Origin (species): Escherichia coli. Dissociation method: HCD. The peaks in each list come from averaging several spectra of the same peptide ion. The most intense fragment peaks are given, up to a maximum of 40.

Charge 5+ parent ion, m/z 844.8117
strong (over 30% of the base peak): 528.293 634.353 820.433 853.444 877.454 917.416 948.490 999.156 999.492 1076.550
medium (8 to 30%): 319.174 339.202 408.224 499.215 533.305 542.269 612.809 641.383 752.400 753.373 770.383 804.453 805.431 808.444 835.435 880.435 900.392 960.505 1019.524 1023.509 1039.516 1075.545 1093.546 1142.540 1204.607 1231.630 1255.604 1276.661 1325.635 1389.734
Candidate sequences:
1. KYM[+15.9949]LSLTWN[+0.9840]APMEAFTEKDQFFHGVGVDGVYLPFHK: 0.85
Modified residues: oxidation on M3 and deamidation on N9
Intensity explained: 30%
Bond coverage: 10 of 35
Order taken from the database: K1-L6, N9-A10, P11-V25, G26-V27, G29-V30, P33-K36
Matched peaks: 528.293 y4+, 641.383 y5+, 804.453 y6+, 960.505 y8+, 1075.545 y9+, 1231.630 y11+, 999.156 y26+++, 752.400 b6+, 853.444 b7+, 1039.516 b8+, 835.435 b7-H2O+, 999.492 y26+++ isotope